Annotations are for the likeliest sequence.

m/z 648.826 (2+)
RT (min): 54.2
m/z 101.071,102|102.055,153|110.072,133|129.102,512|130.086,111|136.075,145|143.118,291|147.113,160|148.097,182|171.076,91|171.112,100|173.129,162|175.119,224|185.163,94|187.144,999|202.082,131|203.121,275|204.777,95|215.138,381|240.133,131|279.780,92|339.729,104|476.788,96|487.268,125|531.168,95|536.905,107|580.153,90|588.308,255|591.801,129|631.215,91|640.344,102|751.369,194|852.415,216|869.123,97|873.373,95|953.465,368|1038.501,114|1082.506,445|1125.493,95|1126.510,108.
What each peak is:
* 175.12 = y_1 +R
* 588.31 = y_5
* 751.37 = y_6 +Y
* 852.42 = y_7 +T
* 953.47 = y_8 +T
* 1082.51 = y_9 +E
* 215.14 = b_2 +TI
* 187.14 = a_2
* 102.06 = imm. E
* 136.08 = imm. Y
Peptide matches:
#1 TIETTYTTNPR (99%)
Modifications: none; Molecular formula: C55H89N15O21; Explained intensity: 45%; Bond coverage: 6 of 10

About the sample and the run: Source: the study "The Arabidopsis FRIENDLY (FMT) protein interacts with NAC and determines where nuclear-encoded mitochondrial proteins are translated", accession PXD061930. Species sampled: Arabidopsis thaliana. Conditions of this sample: material: seedlings; time: 8 days growth, 6 h biotin labelling; medium: liquid medium; extract: streptavidin-purified biotinylated proteins, on-bead trypsin digest. The protein sample was treated with trypsin for digestion. The experiment used Q Exactive Plus as its mass spectrometer.